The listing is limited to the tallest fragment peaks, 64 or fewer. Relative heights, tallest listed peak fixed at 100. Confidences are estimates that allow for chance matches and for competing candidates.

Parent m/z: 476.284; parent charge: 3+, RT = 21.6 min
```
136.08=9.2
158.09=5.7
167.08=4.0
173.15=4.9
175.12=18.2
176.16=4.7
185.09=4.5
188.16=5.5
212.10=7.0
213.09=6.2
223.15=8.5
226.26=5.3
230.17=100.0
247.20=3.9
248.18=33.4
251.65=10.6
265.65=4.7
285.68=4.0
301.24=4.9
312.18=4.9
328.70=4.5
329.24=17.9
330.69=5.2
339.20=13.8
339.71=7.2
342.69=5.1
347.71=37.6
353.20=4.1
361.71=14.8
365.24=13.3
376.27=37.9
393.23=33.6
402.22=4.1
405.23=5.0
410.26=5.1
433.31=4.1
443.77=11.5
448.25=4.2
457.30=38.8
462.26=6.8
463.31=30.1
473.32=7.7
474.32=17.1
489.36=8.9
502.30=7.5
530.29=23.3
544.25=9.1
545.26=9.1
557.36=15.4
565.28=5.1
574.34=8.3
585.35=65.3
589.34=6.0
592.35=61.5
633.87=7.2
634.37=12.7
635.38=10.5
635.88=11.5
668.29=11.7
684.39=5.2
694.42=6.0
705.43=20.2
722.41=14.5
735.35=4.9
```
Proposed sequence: (tmt)-VQQHIESK(tmt)
How sure: 99%
Modified residues: a TMT 6/10/11-plex tag on the N-terminus and a TMT 6/10/11-plex tag on K8 | Monoisotopic mass: 1425.8346 Da | Bond coverage: 7 of 7 | Protein: DNA mismatch repair protein Mlh1 (MLH1, P40692) | Residues: 326-333 | Taxon: Homo sapiens | Neutral mass: 1425.830 Da
Peaks accounted for: intact tag at 230.17; b3 at 585.35; y3 at 592.35; b2 at 457.30; y1 at 376.27; y2 at 463.31; y4 at 705.43; b1 at 329.24; a3 at 557.36; b4^2+ at 361.71; b4 at 722.41; y2-18^2+ at 223.15; y3-18 at 574.34; a4 at 694.42; a1 at 301.24; b4-17^2+ at 353.20

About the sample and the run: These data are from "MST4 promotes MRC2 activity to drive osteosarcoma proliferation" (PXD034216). Organism(s): Homo sapiens. Sample conditions: strain: SaOS-2; material: osteosarcoma cells; tmt mix: MST4 overexpression and empty vector control, three replicates each. Protease: trypsin. Tandem mass spectra were obtained on Orbitrap Fusion by means of HCD fragmentation.